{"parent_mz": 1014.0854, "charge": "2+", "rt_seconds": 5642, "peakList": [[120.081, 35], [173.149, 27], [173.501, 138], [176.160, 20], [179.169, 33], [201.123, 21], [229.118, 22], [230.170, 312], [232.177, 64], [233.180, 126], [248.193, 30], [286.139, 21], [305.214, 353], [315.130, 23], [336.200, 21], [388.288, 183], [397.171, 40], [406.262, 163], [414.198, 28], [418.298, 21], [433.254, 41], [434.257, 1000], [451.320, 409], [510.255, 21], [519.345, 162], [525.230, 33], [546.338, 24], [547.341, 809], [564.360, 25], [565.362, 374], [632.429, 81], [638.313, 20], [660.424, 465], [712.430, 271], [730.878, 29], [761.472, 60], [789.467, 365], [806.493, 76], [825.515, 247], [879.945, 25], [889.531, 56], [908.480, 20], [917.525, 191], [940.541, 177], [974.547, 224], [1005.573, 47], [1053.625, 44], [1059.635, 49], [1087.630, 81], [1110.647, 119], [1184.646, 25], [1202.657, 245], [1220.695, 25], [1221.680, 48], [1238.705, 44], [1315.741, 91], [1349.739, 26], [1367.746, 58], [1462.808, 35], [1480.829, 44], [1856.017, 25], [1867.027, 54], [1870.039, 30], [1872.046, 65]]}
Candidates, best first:
  (tmtpro)-EIIEQGIDLFNK(tmtpro) (confidence 99%)
Formula: C80[13C]14H153N17[15N]4O27
Mass error: -1.6 ppm
Explained intensity: 81%
Bonds covered: 11 of 11
Observed mass: 2026.156 Da
Order not shown by the fragments: none
Assigned peaks:
451.320  y1
565.362  y2
712.430  y3
825.515  y4
940.541  y5
1053.625  y6
1110.647  y7
1238.705  y8
1367.746  y9
1480.829  y10
434.257  b1
547.341  b2
660.424  b3
789.467  b4
917.525  b5
974.547  b6
1087.630  b7
1202.657  b8
1315.741  b9
1462.808  b10
1220.695  y8-H2O
1221.680  y8-NH3
1349.739  y9-H2O
1184.646  b8-H2O
406.262  a1
519.345  a2
632.429  a3
761.472  a4
889.531  a5
1059.635  a7
1005.573  precursor-NH3^2+
201.123  internal ID-CO
229.118  internal ID
286.139  internal GID
315.130  internal EQG
414.198  internal QGID
120.081  immonium F
305.214  tag ion

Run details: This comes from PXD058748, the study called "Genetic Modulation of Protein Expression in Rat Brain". Species of origin: Rattus norvegicus. Conditions of this sample: material: whole brain. Digestion of the proteins employed trypsin. Peptides were fragmented with HCD and the spectra were recorded on Orbitrap Fusion.